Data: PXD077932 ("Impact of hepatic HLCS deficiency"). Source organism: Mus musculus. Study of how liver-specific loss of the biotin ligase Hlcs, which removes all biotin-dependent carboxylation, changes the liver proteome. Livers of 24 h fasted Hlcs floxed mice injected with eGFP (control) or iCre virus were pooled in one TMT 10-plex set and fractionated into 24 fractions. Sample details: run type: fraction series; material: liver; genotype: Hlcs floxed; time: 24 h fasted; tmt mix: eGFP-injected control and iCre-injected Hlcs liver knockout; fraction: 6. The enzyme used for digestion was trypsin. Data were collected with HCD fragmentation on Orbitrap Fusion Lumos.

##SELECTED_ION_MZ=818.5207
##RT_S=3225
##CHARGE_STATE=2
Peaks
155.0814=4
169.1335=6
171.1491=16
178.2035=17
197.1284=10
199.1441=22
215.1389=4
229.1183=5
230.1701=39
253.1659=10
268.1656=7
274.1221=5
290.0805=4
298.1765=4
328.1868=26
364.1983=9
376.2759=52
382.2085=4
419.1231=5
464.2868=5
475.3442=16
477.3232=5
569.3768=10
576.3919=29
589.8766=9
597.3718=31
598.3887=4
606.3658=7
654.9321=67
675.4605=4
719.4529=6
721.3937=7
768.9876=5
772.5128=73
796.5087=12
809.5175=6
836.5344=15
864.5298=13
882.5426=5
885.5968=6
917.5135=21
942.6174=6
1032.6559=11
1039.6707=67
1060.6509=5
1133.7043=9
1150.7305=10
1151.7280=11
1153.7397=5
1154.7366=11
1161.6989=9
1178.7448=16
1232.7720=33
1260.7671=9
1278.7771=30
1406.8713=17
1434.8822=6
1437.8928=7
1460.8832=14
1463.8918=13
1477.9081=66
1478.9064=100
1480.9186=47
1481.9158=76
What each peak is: 376.2759 [y1] | 475.3442 [y2] | 576.3919 [y3] | 675.4605 [y4] | 772.5128 [y5] | 885.5968 [y6] | 942.6174 [y7] | 1039.6707 [y8] | 598.3887 [y9^2] | 654.9321 [y10^2] | 1437.8928 [y11] | 719.4529 [y11^2] | 768.9876 [y12^2] | 199.1441 [b2] | 328.1868 [b3] | 597.3718 [b5] | 864.5298 [b8] | 1060.6509 [b10] | 1161.6989 [b11] | 1260.7671 [b12] | 1178.7448 [y9-NH3] | 589.8766 [y9-NH3^2] | 171.1491 [a2] | 569.3768 [a5] | 836.5344 [a8] | 1032.6559 [a10] | 1133.7043 [a11] | 1232.7720 [a12] | 809.5175 [precursor-H2O^2] | 155.0814 [internal PG] | 169.1335 [internal PV-CO] | 197.1284 [internal PV] | 229.1183 [internal VE] | 268.1656 [internal PGL] | 298.1765 [internal PVT] | 464.2868 [internal PGLPV] | 230.1701 [intact tag]
Assignment: VVEIRPGLPVTVK(tmt)
Posterior probability: 0.99
Mods: a TMT 6/10/11-plex tag on K13
Calculated monoisotopic mass: 1635.0286 Da
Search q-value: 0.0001
From protein: Peroxisomal sarcosine oxidase (Pipox, Q9D826)
Position in protein: 175-187
Organism: Mus musculus
Neutral mass: 1635.027 Da
Order not fixed by the main ion series: none